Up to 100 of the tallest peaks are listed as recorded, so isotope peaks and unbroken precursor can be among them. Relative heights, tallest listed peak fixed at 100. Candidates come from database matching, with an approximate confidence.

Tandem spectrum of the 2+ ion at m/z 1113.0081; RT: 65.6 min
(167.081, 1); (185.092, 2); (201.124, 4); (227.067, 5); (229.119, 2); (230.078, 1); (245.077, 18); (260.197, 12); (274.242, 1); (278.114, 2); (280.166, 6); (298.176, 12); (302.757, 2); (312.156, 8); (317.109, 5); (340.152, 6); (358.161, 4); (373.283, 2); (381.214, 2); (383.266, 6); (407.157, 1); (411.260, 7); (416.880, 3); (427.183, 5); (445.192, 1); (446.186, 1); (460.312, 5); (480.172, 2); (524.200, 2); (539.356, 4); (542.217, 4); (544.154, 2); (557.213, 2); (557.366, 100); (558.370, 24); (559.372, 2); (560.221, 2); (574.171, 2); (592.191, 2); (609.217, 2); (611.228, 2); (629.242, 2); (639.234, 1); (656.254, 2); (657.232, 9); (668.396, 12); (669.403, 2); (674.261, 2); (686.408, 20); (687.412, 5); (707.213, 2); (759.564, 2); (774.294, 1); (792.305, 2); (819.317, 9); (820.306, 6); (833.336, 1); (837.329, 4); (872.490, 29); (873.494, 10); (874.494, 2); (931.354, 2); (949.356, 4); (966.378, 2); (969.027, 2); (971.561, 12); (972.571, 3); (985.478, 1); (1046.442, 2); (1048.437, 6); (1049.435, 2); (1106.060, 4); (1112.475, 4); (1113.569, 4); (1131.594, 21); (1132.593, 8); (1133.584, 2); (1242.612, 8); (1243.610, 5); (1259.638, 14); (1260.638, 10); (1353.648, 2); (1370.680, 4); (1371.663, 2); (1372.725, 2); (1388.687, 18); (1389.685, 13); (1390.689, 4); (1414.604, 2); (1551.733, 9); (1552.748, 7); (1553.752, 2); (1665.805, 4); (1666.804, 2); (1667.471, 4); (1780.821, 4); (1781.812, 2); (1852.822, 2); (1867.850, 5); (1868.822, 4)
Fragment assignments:
| m/z | ion |
|---|---|
| 167.081 | PS-H2O internal |
| 185.092 | PS internal |
| 201.124 | IS internal |
| 227.067 | b2-H2O |
| 229.119 | DI internal |
| 230.078 | DN internal |
| 245.077 | b2 |
| 260.197 | y2 |
| 278.114 | NY internal |
| 280.166 | PSI-H2O internal |
| 298.176 | PSI internal |
| 317.109 | SDN internal |
| 340.152 | b3-H2O |
| 358.161 | b3 |
| 373.283 | y3 |
| 407.157 | NYE internal |
| 411.260 | PSII internal |
| 427.183 | b4-H2O |
| 445.192 | b4 |
| 446.186 | C(cam)VW internal |
| 460.312 | y4 |
| 480.172 | SDNY internal |
| 539.356 | y5-H2O |
| 542.217 | b5-H2O |
| 557.366 | y5 |
| 558.370 | y5 13C |
| 559.372 | y5 13C2 |
| 560.221 | b5 |
| 656.254 | b6-H2O |
| 657.232 | b6-NH3 |
| 668.396 | y6-H2O |
| 669.403 | y6-H2O 13C |
| 674.261 | b6 |
| 686.408 | y6 |
| 687.412 | y6 13C |
| 819.317 | b7-H2O |
| 820.306 | b7-NH3 |
| 837.329 | b7 |
| 872.490 | y7 |
| 873.494 | y7 13C |
| 874.494 | y7 13C2 |
| 966.378 | b8 |
| 971.561 | y8 |
| 972.571 | y8 13C |
| 1131.594 | y9 |
| 1132.593 | y9 13C |
| 1242.612 | y10-NH3 |
| 1243.610 | y10-NH3 13C |
| 1259.638 | y10 |
| 1260.638 | y10 13C |
| 1370.680 | y11-H2O |
| 1371.663 | y11-NH3 |
| 1388.687 | y11 |
| 1389.685 | y11 13C |
| 1390.689 | y11 13C2 |
| 1551.733 | y12 |
| 1552.748 | y12 13C |
| 1553.752 | y12 13C2 |
| 1665.805 | y13 |
| 1666.804 | y13 13C |
| 1780.821 | y14 |
| 1781.812 | y14 13C |
| 1867.850 | y15 |
Rank 1: EDISDNYEQC(cam)VWEPSIIK
Reliability: secure
Formula: C97H145N23O35S; Matched intensity: 85%; Bonds covered: 15 of 17; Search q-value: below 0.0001; Source protein: T-complex protein 1 subunit eta (CCT7, Q9VHL2)

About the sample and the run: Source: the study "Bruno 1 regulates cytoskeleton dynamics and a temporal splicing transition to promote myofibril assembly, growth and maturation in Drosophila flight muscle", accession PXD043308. In terms of species, the sample is from Drosophila melanogaster. Experimental condition: material: flight muscle. Digestion: trypsin. Note that the data were acquired on Q Exactive HF with HCD fragmentation.